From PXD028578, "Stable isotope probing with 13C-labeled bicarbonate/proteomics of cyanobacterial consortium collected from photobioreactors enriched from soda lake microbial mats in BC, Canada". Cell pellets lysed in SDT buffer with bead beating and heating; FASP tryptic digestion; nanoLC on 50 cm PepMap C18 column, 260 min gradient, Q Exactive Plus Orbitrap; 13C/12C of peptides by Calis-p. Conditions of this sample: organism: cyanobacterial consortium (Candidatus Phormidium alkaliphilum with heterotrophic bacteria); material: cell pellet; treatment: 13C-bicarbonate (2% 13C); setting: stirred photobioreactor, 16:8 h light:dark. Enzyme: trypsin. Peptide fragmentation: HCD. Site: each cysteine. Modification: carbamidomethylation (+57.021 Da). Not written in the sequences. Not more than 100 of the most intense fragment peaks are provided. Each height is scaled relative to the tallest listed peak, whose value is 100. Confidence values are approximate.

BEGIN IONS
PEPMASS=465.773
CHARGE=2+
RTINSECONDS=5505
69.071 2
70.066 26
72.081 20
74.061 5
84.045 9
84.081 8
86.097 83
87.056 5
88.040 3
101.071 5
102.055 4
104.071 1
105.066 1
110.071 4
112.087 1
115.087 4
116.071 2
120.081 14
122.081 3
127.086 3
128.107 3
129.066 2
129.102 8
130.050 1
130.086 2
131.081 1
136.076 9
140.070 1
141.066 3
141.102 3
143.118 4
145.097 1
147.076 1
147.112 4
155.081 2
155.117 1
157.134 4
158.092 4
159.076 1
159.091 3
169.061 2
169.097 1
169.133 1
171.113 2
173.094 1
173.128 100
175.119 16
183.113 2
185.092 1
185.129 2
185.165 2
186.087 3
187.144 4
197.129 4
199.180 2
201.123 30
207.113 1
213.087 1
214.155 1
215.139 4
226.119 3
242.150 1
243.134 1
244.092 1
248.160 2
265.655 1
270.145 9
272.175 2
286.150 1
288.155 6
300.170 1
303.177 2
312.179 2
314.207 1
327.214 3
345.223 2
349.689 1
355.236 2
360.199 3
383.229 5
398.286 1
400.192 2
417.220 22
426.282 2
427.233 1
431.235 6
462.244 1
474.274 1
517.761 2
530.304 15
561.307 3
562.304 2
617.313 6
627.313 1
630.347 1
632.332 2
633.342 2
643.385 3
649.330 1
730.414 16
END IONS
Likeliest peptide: SISLIGGQR (0.99)
Formula: C39H71N13O13 | Intensity explained: 59% | Bond coverage: 7 of 8 | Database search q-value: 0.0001 | Measured neutral mass: 929.531 Da | Residues whose order the peaks leave open: S1-I2
Fragment annotation: 84.045 -> immonium Q-NH3; 86.097 -> immonium L/I; 101.071 -> immonium Q; 112.087 -> immonium R-NH3; 143.118 -> int(IG-CO); 158.092 -> y1-NH3; 171.113 -> int(IG); 173.128 -> a2; 175.119 -> y1; 183.113 -> b2-H2O; 186.087 -> int(GQ); 201.123 -> b2; 265.655 -> y5(2+); 270.145 -> b3-H2O; 286.150 -> y2-NH3; 288.155 -> b3; 303.177 -> y2; 314.207 -> int(ISL); 360.199 -> y3; 383.229 -> b4-H2O; 400.192 -> y4-NH3; 417.220 -> y4; 530.304 -> y5; 643.385 -> y6; 730.414 -> y7